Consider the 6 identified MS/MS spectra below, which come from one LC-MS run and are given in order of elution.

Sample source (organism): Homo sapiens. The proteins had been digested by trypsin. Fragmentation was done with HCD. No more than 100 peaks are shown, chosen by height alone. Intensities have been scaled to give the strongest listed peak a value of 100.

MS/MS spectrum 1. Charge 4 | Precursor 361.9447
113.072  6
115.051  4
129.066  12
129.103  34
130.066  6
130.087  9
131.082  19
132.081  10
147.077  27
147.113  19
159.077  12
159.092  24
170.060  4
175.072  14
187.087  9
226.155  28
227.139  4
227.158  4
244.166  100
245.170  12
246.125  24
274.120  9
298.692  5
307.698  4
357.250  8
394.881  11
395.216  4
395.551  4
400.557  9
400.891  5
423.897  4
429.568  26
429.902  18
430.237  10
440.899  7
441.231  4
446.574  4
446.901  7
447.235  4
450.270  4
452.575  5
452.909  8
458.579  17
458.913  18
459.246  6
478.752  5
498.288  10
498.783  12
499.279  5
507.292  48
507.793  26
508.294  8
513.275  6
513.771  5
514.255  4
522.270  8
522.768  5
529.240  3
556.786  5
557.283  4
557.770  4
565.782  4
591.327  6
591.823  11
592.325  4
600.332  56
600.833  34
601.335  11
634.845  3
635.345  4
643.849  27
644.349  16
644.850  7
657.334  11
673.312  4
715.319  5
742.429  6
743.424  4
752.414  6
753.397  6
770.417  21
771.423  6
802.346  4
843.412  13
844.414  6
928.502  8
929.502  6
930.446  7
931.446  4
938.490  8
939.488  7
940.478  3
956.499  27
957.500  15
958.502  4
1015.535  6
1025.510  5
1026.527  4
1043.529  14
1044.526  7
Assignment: ASSWNREEKIPK 99%
Molecular formula: C63H101N19O20
Source protein: Neuronal-specific septin-3 (SEPTIN3, Q9UH03)
Species: Homo sapiens
Order not shown by the fragments: R6-E7, E8-K9
Annotation: 129.103 y_1-H2O; 130.087 y_1-NH3; 131.082 a_2; 147.077 internal SS-CO; 147.113 y_1; 159.077 b_2; 159.092 imm. W; 175.072 internal SS; 226.155 y_2-H2O; 227.139 y_2-NH3; 227.158 y_2-H2O iso1; 244.166 y_2; 245.170 y_2 iso1; 246.125 internal SW-CO; 274.120 internal SW; 298.692 y_5-H2O++; 307.698 y_5++; 357.250 y_3; 400.557 y_9+++; 400.891 y_9+++ iso1; 429.568 y_10+++; 429.902 y_10+++ iso1; 430.237 y_10+++ iso2; 450.270 y_7++; 458.579 y_11+++; 458.913 y_11+++ iso1; 459.246 y_11+++ iso2; 498.288 y_8-H2O++; 498.783 y_8-NH3++; 507.292 y_8++; 507.793 y_8++ iso1; 508.294 y_8++ iso2; 529.240 internal NREE; 591.327 y_9-H2O++; 591.823 y_9-NH3++; 592.325 y_9-NH3++ iso1; 600.332 y_9++; 600.833 y_9++ iso1; 601.335 y_9++ iso2; 634.845 y_10-H2O++; 635.345 y_10-H2O++ iso1; 643.849 y_10++; 644.349 y_10++ iso1; 644.850 y_10++ iso2

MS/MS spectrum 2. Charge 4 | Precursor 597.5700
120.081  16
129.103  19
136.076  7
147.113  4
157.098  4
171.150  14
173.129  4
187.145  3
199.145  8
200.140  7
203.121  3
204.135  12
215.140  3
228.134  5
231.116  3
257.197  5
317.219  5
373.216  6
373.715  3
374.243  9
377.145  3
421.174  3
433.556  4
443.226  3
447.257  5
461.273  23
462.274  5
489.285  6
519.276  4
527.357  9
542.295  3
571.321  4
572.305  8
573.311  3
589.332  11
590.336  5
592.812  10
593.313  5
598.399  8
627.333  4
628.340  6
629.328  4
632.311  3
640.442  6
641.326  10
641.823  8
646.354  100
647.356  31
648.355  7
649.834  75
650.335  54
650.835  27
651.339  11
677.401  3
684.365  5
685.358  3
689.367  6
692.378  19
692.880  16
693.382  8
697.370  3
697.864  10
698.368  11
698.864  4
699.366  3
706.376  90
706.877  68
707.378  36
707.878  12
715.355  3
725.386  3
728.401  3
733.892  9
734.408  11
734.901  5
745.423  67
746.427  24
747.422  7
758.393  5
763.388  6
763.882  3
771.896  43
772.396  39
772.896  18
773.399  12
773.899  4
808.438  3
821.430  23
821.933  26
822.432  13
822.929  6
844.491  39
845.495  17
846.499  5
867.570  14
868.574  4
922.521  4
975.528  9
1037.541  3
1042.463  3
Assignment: KKTMKTGFDFNIMVVGQSGLGK isolated at M+1 90%
Molecular formula: C106H176N28O30S2
Source protein: Neuronal-specific septin-3 (SEPTIN3, Q9UH03)
Species: Homo sapiens
Order not shown by the fragments: T3-M4, K5-F8
Annotation: 120.081 imm. F; 129.103 b_2++; 147.113 y_1; 157.098 internal VG; 171.150 internal VV-CO; 199.145 internal VV; 200.140 internal NI-CO; 203.121 internal MV-CO; 204.135 y_2; 228.134 internal NI; 231.116 internal MV; 257.197 b_2; 317.219 y_3; 373.216 y_8++; 373.715 y_8++ iso1; 374.243 y_4; 377.145 internal DFN; 421.174 internal TGFD; 433.556 b_11+++; 461.273 y_5; 462.274 y_5 iso1; 489.285 b_4; 519.276 b_9++; 571.321 y_6-H2O; 572.305 y_6-NH3; 573.311 y_6-NH3 iso1; 589.332 y_6; 590.336 y_6 iso1; 592.812 b_10++; 593.313 b_10++ iso1; 628.340 y_7-H2O; 629.328 y_7-NH3; 641.326 b_11-NH3++; 641.823 b_11-NH3++ iso1; 646.354 y_7; 647.356 y_7 iso1; 648.355 y_7 iso2; 649.834 b_11++; 650.335 b_11++ iso1; 650.835 b_11++ iso2; 651.339 b_11++ iso3; 697.370 b_12-H2O++; 697.864 b_12-NH3++; 698.368 b_12-NH3++ iso1; 698.864 b_12-NH3++ iso2; 699.366 b_12-NH3++ iso3; 706.376 b_12++; 706.877 b_12++ iso1; 707.378 b_12++ iso2; 707.878 b_12++ iso3; 728.401 y_8-NH3; 745.423 y_8; 746.427 y_8 iso1; 763.388 b_13-NH3++; 771.896 b_13++; 772.396 b_13++ iso1; 772.896 b_13++ iso2; 773.399 b_13++ iso3; 821.430 b_14++; 821.933 b_14++ iso1; 822.432 b_14++ iso2; 822.929 b_14++ iso3; 844.491 y_9; 845.495 y_9 iso1; 846.499 y_9 iso2; 922.521 b_8; 975.528 y_10; 1037.541 b_9

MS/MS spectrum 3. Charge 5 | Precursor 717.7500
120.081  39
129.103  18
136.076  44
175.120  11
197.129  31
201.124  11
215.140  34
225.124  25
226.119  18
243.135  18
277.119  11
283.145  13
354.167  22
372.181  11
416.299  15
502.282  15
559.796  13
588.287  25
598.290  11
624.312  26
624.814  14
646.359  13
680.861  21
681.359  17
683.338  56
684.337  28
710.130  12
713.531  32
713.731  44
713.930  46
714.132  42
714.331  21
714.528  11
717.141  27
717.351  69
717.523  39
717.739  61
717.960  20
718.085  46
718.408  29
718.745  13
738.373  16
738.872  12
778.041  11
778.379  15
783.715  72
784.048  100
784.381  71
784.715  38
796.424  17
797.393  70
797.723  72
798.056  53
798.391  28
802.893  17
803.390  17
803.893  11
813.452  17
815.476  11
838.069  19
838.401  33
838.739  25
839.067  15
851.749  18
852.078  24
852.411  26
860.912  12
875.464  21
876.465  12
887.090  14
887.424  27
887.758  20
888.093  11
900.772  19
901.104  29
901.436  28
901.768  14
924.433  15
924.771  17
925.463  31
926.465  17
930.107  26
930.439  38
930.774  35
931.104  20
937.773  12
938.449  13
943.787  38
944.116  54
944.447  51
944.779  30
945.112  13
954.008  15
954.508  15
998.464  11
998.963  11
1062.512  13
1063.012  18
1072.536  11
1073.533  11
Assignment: ELEVNGIEFYPQK[+42.0106]EFDEDLEDKTENDKIR 85%; or [+42.0106]-ELEVNGIEFYPQKEFDEDLEDKTENDKIR 5%
Molecular formula: C157H238N38O58
Source protein: Neuronal-specific septin-3 (SEPTIN3, Q9UH03)
Species: Homo sapiens
Order not shown by the fragments: E1-L2, V4-K13, E14-D16, E24-D26, K27-I28
Annotation under the best match: 120.081 imm. F; 136.076 imm. Y; 175.120 y_1; 215.140 a_2; 225.124 b_2-H2O; 243.135 b_2; 354.167 b_3-H2O; 372.181 b_3; 416.299 y_3; 502.282 y_8++; 559.796 y_9++; 624.312 y_10++; 624.814 y_10++ iso1; 680.861 y_11++; 681.359 y_11++ iso1; 714.132 p-H2O^5; 714.331 p-NH3^5; 714.528 p-NH3^5 iso1; 738.373 y_12++; 738.872 y_12++ iso1; 802.893 y_13++; 803.390 y_13++ iso1; 803.893 y_13++ iso2; 875.464 y_7; 876.465 y_7 iso1; 937.773 b_23+++; 998.464 y_16++; 998.963 y_16++ iso1

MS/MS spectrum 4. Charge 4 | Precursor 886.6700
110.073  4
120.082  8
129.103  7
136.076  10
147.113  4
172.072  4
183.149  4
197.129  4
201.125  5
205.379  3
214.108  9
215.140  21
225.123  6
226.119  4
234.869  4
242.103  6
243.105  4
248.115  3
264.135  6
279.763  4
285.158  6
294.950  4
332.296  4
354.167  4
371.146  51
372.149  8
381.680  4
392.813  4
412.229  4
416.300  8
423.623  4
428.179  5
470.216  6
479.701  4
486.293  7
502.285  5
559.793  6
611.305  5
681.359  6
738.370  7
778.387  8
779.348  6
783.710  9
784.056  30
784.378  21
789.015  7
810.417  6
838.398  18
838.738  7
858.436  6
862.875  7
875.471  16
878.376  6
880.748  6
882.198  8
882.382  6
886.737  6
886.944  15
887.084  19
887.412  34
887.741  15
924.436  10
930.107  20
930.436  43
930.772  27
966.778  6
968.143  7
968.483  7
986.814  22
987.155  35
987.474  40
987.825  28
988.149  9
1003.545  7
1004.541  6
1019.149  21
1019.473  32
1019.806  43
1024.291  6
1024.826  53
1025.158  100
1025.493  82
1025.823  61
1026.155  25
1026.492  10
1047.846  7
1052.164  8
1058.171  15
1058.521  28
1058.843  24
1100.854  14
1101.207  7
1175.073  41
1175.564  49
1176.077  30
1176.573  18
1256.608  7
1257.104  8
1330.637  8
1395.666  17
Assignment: ELEVN[+0.9840]GIEFYPQKEFDEDLEDKTENDKIR 85%
Molecular formula: C155H235N37O58
Source protein: Neuronal-specific septin-3 (SEPTIN3, Q9UH03)
Species: Homo sapiens
Order not shown by the fragments: E1-L2, V4-N5, G6-I7, E8-F9, P11-E17, D18-E20, T23-D26, K27-R29
Annotation: 120.082 imm. F; 136.076 imm. Y; 215.140 a_2; 225.123 b_2-H2O; 354.167 b_3-H2O; 416.300 y_3; 502.285 y_8++; 559.793 y_9++; 738.370 y_12++; 783.710 y_19+++; 858.436 y_7-NH3; 875.471 y_7; 930.107 y_22+++; 930.436 y_22+++ iso1; 930.772 y_22+++ iso2; 986.814 y_24+++; 987.155 y_24+++ iso1; 1003.545 y_8; 1004.541 y_8 iso1; 1058.171 y_26+++; 1101.207 y_27+++; 1175.073 y_19++; 1175.564 y_19++ iso1; 1256.608 y_20++; 1257.104 y_20++ iso1

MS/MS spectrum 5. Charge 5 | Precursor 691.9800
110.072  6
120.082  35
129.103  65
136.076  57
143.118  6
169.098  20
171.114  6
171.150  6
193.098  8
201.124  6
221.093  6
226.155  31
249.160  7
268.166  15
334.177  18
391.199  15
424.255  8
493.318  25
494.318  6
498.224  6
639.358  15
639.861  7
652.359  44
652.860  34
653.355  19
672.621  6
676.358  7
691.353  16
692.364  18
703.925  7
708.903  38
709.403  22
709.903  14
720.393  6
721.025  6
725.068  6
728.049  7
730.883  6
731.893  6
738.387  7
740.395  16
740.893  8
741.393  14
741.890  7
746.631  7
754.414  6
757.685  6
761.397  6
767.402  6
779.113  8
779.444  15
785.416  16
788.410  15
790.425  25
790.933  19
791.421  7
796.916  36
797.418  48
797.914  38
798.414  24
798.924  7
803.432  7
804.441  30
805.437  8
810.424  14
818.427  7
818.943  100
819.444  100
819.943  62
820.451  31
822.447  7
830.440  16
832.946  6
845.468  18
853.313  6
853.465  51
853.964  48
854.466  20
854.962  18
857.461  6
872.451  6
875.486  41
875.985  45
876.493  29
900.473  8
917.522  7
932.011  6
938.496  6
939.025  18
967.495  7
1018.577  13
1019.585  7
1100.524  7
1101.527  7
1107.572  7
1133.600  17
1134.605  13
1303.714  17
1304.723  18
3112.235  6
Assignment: PKPAVPMKPMSINSNLLGYIGIDTIIEQMRK isolated at M+1 90%
Molecular formula: C154H260N40O43S3
Source protein: Neuronal-specific septin-3 (SEPTIN3, Q9UH03)
Species: Homo sapiens
Order not shown by the fragments: P1-K2, P3-V5, P6-I12, N13-N15, G21-I22, I26-K31
Annotation: 129.103 y_1-H2O; 136.076 imm. Y; 143.118 internal AV-CO; 169.098 internal PA; 171.114 internal AV; 193.098 internal GY-CO; 201.124 internal SI; 221.093 internal GY; 226.155 b_2; 268.166 internal PAV; 334.177 internal LGY; 391.199 internal GYIG; 493.318 b_5; 494.318 b_5 iso1; 639.358 b_12++; 639.861 b_12++ iso1; 652.359 y_11++; 652.860 y_11++ iso1; 653.355 y_11++ iso2; 708.903 y_12++; 709.403 y_12++ iso1; 709.903 y_12++ iso2; 730.883 b_14-H2O++; 788.410 b_15-NH3++; 790.425 y_13++; 790.933 y_13++ iso1; 796.916 b_15++; 797.418 b_15++ iso1; 797.914 b_15++ iso2; 798.414 b_15++ iso3; 804.441 y_6; 810.424 y_14-NH3++; 818.943 y_14++; 819.444 y_14++ iso1; 819.943 y_14++ iso2; 820.451 y_14++ iso3; 853.465 b_16++; 853.964 b_16++ iso1; 854.466 b_16++ iso2; 854.962 b_16++ iso3; 875.486 y_15++; 875.985 y_15++ iso1; 876.493 y_15++ iso2; 917.522 y_7; 932.011 y_16++; 938.496 b_18++; 1018.577 y_8; 1019.585 y_8 iso1; 1133.600 y_9; 1134.605 y_9 iso1; 1303.714 y_11; 1304.723 y_11 iso1

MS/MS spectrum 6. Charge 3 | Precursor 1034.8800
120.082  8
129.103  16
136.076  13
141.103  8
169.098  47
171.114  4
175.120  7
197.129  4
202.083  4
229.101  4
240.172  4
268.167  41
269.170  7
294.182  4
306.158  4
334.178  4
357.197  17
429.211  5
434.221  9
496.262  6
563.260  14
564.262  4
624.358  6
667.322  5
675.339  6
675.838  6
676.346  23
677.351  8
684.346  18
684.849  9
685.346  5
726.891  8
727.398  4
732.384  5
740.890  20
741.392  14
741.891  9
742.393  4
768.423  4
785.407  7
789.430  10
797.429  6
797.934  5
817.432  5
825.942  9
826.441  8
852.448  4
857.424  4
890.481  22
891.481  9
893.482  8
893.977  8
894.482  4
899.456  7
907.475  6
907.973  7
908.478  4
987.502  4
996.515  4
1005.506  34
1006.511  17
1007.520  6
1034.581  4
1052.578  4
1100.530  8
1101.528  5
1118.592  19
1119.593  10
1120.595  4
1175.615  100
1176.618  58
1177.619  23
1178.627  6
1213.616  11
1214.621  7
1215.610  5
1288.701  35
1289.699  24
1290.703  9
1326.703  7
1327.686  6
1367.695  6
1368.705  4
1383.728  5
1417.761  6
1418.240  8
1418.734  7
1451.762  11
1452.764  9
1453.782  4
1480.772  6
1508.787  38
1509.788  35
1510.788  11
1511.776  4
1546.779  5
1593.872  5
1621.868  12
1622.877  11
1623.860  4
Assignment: PAVPMKPMSINSNLLGYIGIDTIIEQMR isolated at M+1 90%
Molecular formula: C137H229N35O40S3
Source protein: Neuronal-specific septin-3 (SEPTIN3, Q9UH03)
Species: Homo sapiens
Order not shown by the fragments: P1-A2, P4-M5, P7-M8, S9-I10, N11-N13
Annotation: 136.076 imm. Y; 141.103 a_2; 169.098 b_2; 171.114 internal AV; 175.120 y_1; 197.129 internal VP; 202.083 internal NS; 229.101 internal PM; 240.172 a_3; 268.167 b_3; 269.170 b_3 iso1; 306.158 y_2; 334.178 internal LGY; 357.197 internal PMK; 429.211 internal INSN; 434.221 y_3; 496.262 b_5; 563.260 y_4; 564.262 y_4 iso1; 624.358 b_6; 675.339 b_13-H2O++; 675.838 b_13-H2O++ iso1; 676.346 y_5; 677.351 y_5 iso1; 684.346 b_13++; 684.849 b_13++ iso1; 685.346 b_13++ iso2; 732.384 b_14-NH3++; 740.890 b_14++; 741.392 b_14++ iso1; 741.891 b_14++ iso2; 742.393 b_14++ iso3; 789.430 y_6; 797.429 b_15++; 797.934 b_15++ iso1; 817.432 b_16-NH3++; 825.942 b_16++; 826.441 b_16++ iso1; 852.448 b_8; 890.481 y_7; 891.481 y_7 iso1; 907.475 b_17++; 907.973 b_17++ iso1; 908.478 b_17++ iso2; 987.502 y_8-H2O; 1005.506 y_8; 1006.511 y_8 iso1; 1007.520 y_8 iso2; 1052.578 b_10; 1118.592 y_9; 1119.593 y_9 iso1; 1120.595 y_9 iso2; 1175.615 y_10; 1176.618 y_10 iso1; 1177.619 y_10 iso2; 1178.627 y_10 iso3; 1288.701 y_11; 1289.699 y_11 iso1; 1290.703 y_11 iso2; 1367.695 b_13; 1368.705 b_13 iso1; 1451.762 y_12; 1452.764 y_12 iso1; 1480.772 b_14; 1508.787 y_13; 1509.788 y_13 iso1; 1510.788 y_13 iso2; 1593.872 b_15; 1621.868 y_14; 1622.877 y_14 iso1